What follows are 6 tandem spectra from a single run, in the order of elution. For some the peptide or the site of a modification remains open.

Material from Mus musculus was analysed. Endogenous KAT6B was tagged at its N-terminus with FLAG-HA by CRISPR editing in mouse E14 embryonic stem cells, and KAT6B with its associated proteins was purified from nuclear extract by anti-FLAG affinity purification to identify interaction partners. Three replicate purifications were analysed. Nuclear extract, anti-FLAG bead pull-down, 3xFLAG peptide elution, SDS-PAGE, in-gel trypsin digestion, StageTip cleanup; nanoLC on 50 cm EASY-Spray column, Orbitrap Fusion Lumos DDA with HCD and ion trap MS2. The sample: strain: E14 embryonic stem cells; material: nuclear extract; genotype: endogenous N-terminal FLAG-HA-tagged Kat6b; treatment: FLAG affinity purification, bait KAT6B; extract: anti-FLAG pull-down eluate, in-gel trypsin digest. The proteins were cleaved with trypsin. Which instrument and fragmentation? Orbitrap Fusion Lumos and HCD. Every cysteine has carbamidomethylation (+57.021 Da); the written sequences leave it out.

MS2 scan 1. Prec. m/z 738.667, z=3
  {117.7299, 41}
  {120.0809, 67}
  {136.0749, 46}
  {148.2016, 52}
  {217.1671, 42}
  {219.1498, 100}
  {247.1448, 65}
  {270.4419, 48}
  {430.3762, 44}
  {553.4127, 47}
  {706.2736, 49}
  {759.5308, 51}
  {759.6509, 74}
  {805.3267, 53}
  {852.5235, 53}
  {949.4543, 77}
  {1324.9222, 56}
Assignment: VFAEDQDVQCASQSEVTNGK picked at isotope +2 (60%)
Peak annotations: 120.0809 is imm. F, 219.1498 is a2, 247.1448 is b2, 805.3267 is b7, 949.4543 is y9

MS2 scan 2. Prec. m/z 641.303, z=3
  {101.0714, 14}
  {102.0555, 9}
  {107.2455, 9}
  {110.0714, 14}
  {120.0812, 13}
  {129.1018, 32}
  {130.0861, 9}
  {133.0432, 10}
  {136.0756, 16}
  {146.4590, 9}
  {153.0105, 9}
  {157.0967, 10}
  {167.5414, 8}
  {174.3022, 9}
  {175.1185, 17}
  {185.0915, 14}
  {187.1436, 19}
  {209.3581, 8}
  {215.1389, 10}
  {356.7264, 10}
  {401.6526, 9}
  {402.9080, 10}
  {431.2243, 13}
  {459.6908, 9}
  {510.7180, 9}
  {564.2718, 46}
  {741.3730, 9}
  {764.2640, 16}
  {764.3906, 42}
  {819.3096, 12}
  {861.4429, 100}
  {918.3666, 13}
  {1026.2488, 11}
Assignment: DAFHTSCVAAPSISQSSR picked at isotope +1 (90%)
Peak annotations: 101.0714 is imm. Q, 110.0714 is imm. H, 120.0812 is imm. F, 133.0432 is imm. C(cam), 157.0967 is internal PS-CO, 175.1185 is y1, 185.0915 is internal PS, 431.2243 is y8^2, 459.6908 is b8^2, 564.2718 is y5, 764.3906 is y7, 819.3096 is b7, 861.4429 is y8, 918.3666 is b8

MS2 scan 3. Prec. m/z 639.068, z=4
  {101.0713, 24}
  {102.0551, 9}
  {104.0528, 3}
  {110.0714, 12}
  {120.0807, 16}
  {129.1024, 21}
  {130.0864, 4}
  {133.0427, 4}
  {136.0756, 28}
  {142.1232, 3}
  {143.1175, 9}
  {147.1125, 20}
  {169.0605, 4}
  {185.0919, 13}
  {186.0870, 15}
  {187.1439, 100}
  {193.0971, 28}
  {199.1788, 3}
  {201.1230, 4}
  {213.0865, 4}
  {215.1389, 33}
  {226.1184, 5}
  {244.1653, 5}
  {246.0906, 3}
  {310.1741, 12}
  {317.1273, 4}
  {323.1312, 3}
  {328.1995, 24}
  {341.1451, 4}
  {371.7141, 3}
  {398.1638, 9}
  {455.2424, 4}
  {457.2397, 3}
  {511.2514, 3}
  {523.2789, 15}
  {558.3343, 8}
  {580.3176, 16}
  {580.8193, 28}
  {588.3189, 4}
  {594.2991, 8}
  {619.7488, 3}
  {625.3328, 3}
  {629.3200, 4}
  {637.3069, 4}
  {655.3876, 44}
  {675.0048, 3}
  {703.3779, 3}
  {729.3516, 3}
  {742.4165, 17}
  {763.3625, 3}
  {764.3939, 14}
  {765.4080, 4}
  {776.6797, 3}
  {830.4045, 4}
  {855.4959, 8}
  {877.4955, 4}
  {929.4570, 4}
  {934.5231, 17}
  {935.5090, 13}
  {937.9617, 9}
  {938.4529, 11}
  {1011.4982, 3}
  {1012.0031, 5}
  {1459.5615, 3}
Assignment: TIANMFGSCEKETVELSPTGRPK picked at isotope +1 (90%)
Peak annotations: 102.0551 is imm. E, 104.0528 is imm. M, 120.0807 is imm. F, 129.1024 is y1-H2O, 130.0864 is y1-NH3, 133.0427 is imm. C(cam), 147.1125 is y1, 185.0919 is internal SP, 186.0870 is internal AN, 187.1439 is a2, 201.1230 is internal TV, 215.1389 is b2, 244.1653 is y2, 246.0906 is internal NM, 317.1273 is internal ANM, 328.1995 is y6^2, 371.7141 is y7^2, 558.3343 is y5, 655.3876 is y6, 742.4165 is y7, 855.4959 is y8, 929.4570 is y17-NH3^2, 937.9617 is y17^2, 1011.4982 is y18^2, 1012.0031 is y18^2 13C

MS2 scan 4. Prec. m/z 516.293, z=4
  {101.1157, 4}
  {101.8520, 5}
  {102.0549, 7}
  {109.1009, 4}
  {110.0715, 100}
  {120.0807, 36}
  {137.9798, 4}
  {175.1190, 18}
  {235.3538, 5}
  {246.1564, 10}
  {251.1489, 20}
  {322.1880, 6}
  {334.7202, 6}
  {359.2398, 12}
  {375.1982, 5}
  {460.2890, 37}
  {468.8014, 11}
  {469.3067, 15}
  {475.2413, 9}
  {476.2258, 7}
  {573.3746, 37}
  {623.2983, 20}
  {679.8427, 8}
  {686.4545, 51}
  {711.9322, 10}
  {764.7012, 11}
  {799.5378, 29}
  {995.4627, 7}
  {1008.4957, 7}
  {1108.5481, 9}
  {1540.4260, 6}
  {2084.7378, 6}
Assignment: QNLHFTEAALHLLLTLAR picked at isotope +1 (80%) or QN[Deamidated]LHFTEAALHLLLTLAR (5%)
Deamidation and a 13C precursor both add about 1 Da.
Peak annotations, assuming the first: 102.0549 is imm. E, 110.0715 is imm. H, 120.0807 is imm. F, 175.1190 is y1, 246.1564 is y2, 251.1489 is internal LH, 322.1880 is internal ALH, 359.2398 is y3, 460.2890 is y4, 468.8014 is y8^2, 469.3067 is y8^2 13C, 475.2413 is b4-H2O, 476.2258 is b4-NH3, 573.3746 is y5, 623.2983 is b5-NH3, 679.8427 is b12-NH3^2, 686.4545 is y6, 799.5378 is y7, 995.4627 is b9-NH3, 1108.5481 is b10-NH3

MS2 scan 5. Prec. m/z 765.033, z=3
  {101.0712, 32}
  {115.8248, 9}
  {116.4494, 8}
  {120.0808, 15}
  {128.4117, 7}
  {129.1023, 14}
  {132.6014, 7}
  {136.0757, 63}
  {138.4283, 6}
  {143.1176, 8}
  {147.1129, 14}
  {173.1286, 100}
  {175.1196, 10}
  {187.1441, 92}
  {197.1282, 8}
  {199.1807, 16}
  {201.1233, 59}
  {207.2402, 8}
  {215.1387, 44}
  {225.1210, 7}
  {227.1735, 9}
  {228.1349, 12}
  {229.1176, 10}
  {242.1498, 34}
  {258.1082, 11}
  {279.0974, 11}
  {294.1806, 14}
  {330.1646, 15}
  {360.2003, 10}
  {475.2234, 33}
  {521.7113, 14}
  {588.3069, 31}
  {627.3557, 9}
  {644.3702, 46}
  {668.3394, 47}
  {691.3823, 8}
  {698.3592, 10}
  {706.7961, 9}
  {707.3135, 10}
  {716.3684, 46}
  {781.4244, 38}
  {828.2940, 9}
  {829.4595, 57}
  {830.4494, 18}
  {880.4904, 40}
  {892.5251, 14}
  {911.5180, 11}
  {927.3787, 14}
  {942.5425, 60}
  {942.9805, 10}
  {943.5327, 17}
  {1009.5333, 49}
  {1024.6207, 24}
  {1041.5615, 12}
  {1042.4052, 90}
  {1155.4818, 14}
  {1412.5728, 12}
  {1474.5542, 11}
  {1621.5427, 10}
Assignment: VDRDDYYDLQEVLTCLFK picked at isotope +1 (99%)
Peak annotations: 101.0712 is imm. Q, 120.0808 is imm. F, 129.1023 is y1-H2O, 136.0757 is imm. Y, 147.1129 is y1, 294.1806 is y2, 521.7113 is b8^2, 668.3394 is y5, 706.7961 is b11^2, 781.4244 is y6, 880.4904 is y7, 927.3787 is b7, 1009.5333 is y8, 1042.4052 is b8, 1155.4818 is b9, 1412.5728 is b11

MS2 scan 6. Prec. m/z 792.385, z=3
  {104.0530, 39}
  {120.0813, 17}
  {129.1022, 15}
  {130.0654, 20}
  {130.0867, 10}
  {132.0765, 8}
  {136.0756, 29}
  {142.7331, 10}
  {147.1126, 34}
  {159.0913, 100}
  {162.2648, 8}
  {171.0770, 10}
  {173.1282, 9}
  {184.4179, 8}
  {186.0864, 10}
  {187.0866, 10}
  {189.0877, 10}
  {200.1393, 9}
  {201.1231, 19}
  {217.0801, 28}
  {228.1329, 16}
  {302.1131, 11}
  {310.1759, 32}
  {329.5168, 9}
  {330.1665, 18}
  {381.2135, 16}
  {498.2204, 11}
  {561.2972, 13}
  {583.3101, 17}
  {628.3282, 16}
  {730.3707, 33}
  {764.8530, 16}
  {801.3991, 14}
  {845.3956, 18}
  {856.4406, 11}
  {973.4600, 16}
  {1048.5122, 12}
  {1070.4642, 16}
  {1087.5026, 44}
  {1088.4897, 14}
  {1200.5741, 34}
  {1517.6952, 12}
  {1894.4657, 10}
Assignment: TDIANILDWMLNQDFTTAYK picked at isotope +2 (99%)
Peak annotations: 104.0530 is imm. M, 120.0813 is imm. F, 129.1022 is y1-H2O, 130.0867 is y1-NH3, 136.0756 is imm. Y, 147.1126 is y1, 159.0913 is imm. W, 186.0864 is internal AN, 189.0877 is a2, 200.1393 is internal NI-CO, 217.0801 is b2, 228.1329 is internal NI, 302.1131 is internal DW, 310.1759 is y2, 330.1665 is b3, 381.2135 is y3, 498.2204 is b5-NH3, 583.3101 is y5, 628.3282 is b6, 730.3707 is y6, 845.3956 is y7, 856.4406 is b8, 973.4600 is y8, 1070.4642 is y9-NH3, 1087.5026 is y9, 1200.5741 is y10, 1517.6952 is y12